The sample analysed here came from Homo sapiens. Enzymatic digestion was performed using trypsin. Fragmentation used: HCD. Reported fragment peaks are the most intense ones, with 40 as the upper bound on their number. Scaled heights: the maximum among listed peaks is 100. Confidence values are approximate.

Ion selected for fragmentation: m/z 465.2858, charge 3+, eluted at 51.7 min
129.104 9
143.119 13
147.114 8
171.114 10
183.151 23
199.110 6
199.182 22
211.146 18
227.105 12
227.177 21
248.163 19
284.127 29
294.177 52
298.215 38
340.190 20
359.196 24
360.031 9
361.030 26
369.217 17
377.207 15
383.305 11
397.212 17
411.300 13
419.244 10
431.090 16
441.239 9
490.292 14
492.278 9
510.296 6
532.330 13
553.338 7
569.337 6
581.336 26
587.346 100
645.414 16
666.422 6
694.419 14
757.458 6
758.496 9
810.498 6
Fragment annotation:
- 147.114: y1 +K
- 248.163: y2 +T
- 377.207: y3 +E
- 490.292: y4 +I
- 587.346: y5 +P
- 294.177: y5^2+
- 757.458: y7 +GI
- 492.278: y9^2+ +PE
- 227.177: b2 +LI
- 298.215: b3 +A
- 411.300: b4 +I
- 694.419: b7 +PEG
- 129.104: y1-H2O
- 359.196: y3-H2O
- 569.337: y5-H2O
- 199.182: a2
- 383.305: a4
- 666.422: a7
- 143.119: internal-GI-CO
- 171.114: internal-GI
- 183.151: internal-IP-CO
- 199.110: internal-PE-CO
- 211.146: internal-IP
- 227.105: internal-PE
- 284.127: internal-PEG
- 340.190: internal-IPE
- 397.212: internal-IPEG
- 441.239: internal-PIET
Sequence: LIAIPEGIPIETK (very high)
Modified residues: none
Chemical formula: C65H112N14O19
Error: +9.1 ppm
Backbone bonds with an ion: 10 of 12
Protein: Leucine-rich repeat and immunoglobulin-like domain-containing nogo receptor-interacting protein 2 (LINGO2, Q7L985)
Location: 48-60
Order not fixed by the main ion series: P5-E6